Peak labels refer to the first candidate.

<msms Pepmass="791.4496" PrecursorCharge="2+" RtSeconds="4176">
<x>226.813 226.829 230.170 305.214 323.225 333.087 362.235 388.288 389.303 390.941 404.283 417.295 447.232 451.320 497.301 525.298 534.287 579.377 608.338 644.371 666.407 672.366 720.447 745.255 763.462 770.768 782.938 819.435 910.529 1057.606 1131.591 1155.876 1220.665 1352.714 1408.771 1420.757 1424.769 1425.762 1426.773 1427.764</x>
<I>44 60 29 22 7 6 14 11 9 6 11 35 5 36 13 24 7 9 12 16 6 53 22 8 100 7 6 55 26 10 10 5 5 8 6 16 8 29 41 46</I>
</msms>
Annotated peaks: y1 at 451.32; y2 at 579.38; y3 at 666.41; y4 at 763.46; y5 at 910.53; y6 at 1057.61; y7 at 1220.67; b1 at 362.24; b2 at 525.30; b3 at 672.37; b4 at 819.44; a2 at 497.30; a3 at 644.37; p-NH3²⁺ at 782.94; whole tag at 305.21
Peptide call: [+304.2071]-GYFFPSQK[+304.2071] - very high
Modifications: a TMTpro tag on the N-terminus and a TMTpro tag on K8 | Elemental formula: C64[13C]14H114N12[15N]4O18 | Calculated monoisotopic mass: 1580.8848 Da | Error: -0.1 ppm | Explained intensity: 47% | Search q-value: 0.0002 | Stretches of unproven order: none

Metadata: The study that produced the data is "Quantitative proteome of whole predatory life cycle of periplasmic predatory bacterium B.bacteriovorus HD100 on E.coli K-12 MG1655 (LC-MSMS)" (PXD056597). The sample was taken from Bdellovibrio bacteriovorus HD100. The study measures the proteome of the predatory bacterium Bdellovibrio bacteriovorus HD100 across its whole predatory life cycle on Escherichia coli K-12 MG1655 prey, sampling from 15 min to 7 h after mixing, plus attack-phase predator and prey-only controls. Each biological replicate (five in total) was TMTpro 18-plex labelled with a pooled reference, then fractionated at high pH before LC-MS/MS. Sample conditions: strain: HD100 and K-12 MG1655; material: cell pellet; genotype: wild type; medium: Ca/HEPES buffer. Protease used: trypsin. Instrument | Orbitrap Fusion Lumos.